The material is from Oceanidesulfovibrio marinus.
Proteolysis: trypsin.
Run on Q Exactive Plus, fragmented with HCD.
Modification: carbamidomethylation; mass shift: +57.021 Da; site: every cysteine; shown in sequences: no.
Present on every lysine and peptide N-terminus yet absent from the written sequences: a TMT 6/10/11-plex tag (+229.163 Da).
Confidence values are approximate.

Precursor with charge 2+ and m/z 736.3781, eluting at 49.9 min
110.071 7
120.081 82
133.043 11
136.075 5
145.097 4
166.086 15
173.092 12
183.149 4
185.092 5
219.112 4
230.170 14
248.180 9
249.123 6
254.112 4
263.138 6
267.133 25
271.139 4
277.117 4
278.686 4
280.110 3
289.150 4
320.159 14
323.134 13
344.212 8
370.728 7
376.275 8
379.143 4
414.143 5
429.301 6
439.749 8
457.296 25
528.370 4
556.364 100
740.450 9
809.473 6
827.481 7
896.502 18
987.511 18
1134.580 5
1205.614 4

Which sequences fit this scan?
NIVPSSCFATF
Confidence: firm, 99%

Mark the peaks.
166.086 [y1], 267.133 [y2], 344.212 [b1], 457.296 [b2], 556.364 [b3], 740.450 [b5], 827.481 [b6], 987.511 [b7], 1134.580 [b8], 1205.614 [b9], 249.123 [y2-H2O], 320.159 [y3-H2O], 809.473 [b6-H2O], 429.301 [a2], 528.370 [a3], 145.097 [int AT-CO], 173.092 [int AT], 185.092 [int PS], 219.112 [int FA], 379.143 [int CFA], 120.081 [immonium F], 133.043 [immonium C(cam)], 230.170 [cleaved tag]